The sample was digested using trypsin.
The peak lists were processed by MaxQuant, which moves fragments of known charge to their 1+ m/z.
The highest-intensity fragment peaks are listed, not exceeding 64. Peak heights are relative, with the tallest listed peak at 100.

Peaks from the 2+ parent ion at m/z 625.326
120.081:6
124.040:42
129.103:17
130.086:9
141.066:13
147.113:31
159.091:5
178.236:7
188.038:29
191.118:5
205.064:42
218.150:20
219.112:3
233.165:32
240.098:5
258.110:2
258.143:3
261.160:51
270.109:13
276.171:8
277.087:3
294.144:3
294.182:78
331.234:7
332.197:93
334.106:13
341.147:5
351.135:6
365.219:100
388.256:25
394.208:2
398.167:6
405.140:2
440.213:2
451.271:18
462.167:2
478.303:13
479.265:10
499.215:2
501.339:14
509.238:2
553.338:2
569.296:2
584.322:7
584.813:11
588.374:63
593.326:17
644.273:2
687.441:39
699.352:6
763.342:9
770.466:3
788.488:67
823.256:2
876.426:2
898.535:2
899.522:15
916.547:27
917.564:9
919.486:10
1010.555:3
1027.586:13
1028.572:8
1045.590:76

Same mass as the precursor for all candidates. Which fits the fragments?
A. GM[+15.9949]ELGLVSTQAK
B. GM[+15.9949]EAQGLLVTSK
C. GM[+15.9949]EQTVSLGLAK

Best fit: C
b and y ions matched in the spectrum: 6 for A, 6 for B and 13 for C.

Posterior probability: 99%
Matched peaks: 147.113 y1 +K; 218.150 y2 +A; 331.234 y3 +L; 388.256 y4 +G; 501.339 y5 +L; 588.374 y6 +S; 687.441 y7 +V; 788.488 y8 +T; 916.547 y9 +Q; 1045.590 y10 +E; 205.064 b2 +GM[+15.9949]; 334.106 b3 +E; 462.167 b4 +Q; 129.103 y1-H2O; 130.086 y1-NH3; 898.535 y9-H2O; 899.522 y9-NH3; 1027.586 y10-H2O; 1028.572 y10-NH3; 141.066 b2-CH4SO; 270.109 b3-CH4SO; 398.167 b4-CH4SO; 499.215 b5-CH4SO; 644.273 b6-H2O; 593.326 precursor-CH4SO^2+; 240.098 EQ-H2O internal; 258.110 EQ internal; 258.143 SLG internal; 277.087 M[+15.9949]E internal